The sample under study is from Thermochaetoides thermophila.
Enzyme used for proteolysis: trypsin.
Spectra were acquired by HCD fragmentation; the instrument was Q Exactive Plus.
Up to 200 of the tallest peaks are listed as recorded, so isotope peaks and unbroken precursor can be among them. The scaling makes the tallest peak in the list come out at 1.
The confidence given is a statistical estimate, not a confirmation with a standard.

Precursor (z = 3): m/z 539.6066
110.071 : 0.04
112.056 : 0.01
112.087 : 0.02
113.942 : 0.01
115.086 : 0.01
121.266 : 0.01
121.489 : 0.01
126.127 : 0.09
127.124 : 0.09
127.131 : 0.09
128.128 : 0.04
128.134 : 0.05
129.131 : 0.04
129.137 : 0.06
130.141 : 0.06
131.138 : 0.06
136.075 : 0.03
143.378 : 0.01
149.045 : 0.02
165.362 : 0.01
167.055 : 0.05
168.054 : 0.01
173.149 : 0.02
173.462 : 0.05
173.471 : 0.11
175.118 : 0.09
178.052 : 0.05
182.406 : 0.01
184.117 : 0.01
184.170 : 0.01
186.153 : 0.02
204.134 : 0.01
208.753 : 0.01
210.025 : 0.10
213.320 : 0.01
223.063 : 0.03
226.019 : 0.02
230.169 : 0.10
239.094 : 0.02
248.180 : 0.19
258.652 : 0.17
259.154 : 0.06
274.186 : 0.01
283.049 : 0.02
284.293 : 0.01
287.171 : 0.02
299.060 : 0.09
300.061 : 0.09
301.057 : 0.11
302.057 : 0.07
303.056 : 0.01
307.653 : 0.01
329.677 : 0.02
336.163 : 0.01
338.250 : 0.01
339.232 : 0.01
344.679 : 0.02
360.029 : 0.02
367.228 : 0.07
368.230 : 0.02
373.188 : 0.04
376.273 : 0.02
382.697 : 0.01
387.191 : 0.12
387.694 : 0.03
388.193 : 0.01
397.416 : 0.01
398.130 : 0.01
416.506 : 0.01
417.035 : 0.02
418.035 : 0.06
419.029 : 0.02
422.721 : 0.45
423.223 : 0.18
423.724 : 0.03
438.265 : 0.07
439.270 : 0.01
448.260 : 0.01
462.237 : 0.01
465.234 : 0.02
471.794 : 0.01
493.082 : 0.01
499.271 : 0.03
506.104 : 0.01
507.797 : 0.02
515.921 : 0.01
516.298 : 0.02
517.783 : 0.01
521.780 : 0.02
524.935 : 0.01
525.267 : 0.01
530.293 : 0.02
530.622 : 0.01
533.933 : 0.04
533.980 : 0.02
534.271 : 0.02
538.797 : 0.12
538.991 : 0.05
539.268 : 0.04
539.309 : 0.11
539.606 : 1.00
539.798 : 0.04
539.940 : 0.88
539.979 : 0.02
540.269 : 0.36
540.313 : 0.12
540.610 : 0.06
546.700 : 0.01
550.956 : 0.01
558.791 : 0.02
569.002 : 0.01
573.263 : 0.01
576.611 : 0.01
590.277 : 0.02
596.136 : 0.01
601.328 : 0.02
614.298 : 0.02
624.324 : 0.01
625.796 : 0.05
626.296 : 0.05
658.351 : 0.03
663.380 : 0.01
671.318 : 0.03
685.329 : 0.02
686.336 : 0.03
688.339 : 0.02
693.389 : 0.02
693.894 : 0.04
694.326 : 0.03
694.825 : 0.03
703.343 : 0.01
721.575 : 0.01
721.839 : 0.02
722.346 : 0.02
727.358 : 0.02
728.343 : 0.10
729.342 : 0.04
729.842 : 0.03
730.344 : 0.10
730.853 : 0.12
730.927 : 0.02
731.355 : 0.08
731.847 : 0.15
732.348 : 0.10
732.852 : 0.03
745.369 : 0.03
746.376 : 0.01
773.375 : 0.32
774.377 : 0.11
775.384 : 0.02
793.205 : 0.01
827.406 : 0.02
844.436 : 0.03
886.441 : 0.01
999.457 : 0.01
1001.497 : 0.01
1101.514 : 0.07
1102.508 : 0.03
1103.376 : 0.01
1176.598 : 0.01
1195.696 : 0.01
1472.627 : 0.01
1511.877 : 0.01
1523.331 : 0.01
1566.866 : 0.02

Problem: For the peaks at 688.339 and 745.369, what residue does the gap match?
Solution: Subtraction gives 57.030, which matches the residue mass of glycine (G) (57.021).

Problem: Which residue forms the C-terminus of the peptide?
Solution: Arginine, symbol R.

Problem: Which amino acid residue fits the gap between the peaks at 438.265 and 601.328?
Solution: That is a gap of 163.063, so it matches tyrosine (Y) (residue mass 163.063).

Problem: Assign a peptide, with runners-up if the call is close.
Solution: (tmt)-HAYGDVGGDANRR
Reliability: near certain, 99%
Close rivals: none close

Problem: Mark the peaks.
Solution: y1 (175.118); y4 (516.298); y4²⁺ (258.652); y6 (688.339); y6²⁺ (344.679); y7 (745.369); y7²⁺ (373.188); y8 (844.436); y8²⁺ (422.721); y11²⁺ (590.277); y12²⁺ (625.796); b1 (367.228); b1²⁺ (184.117); b2 (438.265); b3 (601.328); b4 (658.351); b4²⁺ (329.677); b5 (773.375); b5²⁺ (387.191); b7²⁺ (465.234); b9 (1101.514); y4-NH3 (499.271); y5-NH3 (614.298); y5-NH3²⁺ (307.653); y6-NH3 (671.318); y6-NH3²⁺ (336.163); y7-H2O (727.358); y7-NH3 (728.343); y8-NH3 (827.406); y10-NH3 (999.457); a1 (339.232); precursor-NH3³⁺ (533.933); precursor³⁺ (539.606); immonium H (110.071); immonium R-NH3 (112.087); immonium Y (136.075); tag ion (230.169); tag reporter (126.127); tag reporter (127.124); tag reporter (127.131); tag reporter (128.128); tag reporter (128.134); tag reporter (129.131); tag reporter (129.137); tag reporter (130.141); tag reporter (131.138); y4²⁺ iso1 (259.154); b1 iso1 (368.230); b5²⁺ iso1 (387.694); b5²⁺ iso2 (388.193); y8²⁺ iso1 (423.223); y8²⁺ iso2 (423.724); b2 iso1 (439.270); precursor-NH3³⁺ iso1 (534.271); precursor³⁺ iso1 (539.940); precursor³⁺ iso2 (540.269); y12²⁺ iso1 (626.296); y7-NH3 iso1 (729.342); y7 iso1 (746.376); b5 iso1 (774.377); b5 iso2 (775.384); b9 iso1 (1102.508)

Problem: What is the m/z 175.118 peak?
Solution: m/z: 175.118 | Ion: y1 | Description: the last residue (R), charge 1+

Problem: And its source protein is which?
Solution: DNA primase large subunit (CTHT_0068380, G0SH20, Chaetomium thermophilum), residues 369 to 381.

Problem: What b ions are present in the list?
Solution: b1, b2, b3, b4, b5, b7 and b9.

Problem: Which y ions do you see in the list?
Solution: y1, y4, y6, y7, y8, y11 and y12.